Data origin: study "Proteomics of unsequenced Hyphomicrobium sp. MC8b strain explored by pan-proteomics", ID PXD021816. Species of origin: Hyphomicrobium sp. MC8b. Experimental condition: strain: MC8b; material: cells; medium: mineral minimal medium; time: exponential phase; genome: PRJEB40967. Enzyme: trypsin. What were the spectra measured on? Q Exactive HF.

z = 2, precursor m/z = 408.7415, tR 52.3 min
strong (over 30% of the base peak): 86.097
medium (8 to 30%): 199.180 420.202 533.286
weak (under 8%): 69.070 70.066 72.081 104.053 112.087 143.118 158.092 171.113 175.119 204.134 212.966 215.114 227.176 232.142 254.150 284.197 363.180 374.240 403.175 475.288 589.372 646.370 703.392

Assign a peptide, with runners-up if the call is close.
{"LGIIGMGR": 0.99}

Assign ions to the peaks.
175.119: y1 +R | 232.142: y2 +G | 363.180: y3 +M | 420.202: y4 +G | 533.286: y5 +I | 646.370: y6 +I | 703.392: y7 +G | 171.113: b2 +LG | 284.197: b3 +I | 158.092: y1-NH3 | 215.114: y2-NH3 | 403.175: y4-NH3 | 143.118: a2 | 199.180: int II-CO | 227.176: int II | 86.097: imm. L/I | 104.053: imm. M | 112.087: imm. R-NH3

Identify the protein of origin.
Glyoxylate reductase (HYPDE_41643, N0BHT9, Hyphomicrobium denitrificans), residues 157 to 164.

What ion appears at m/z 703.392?
The identity of the m/z 703.392 peak is y7: the last 7 residues (GIIGMGR), charge 1+.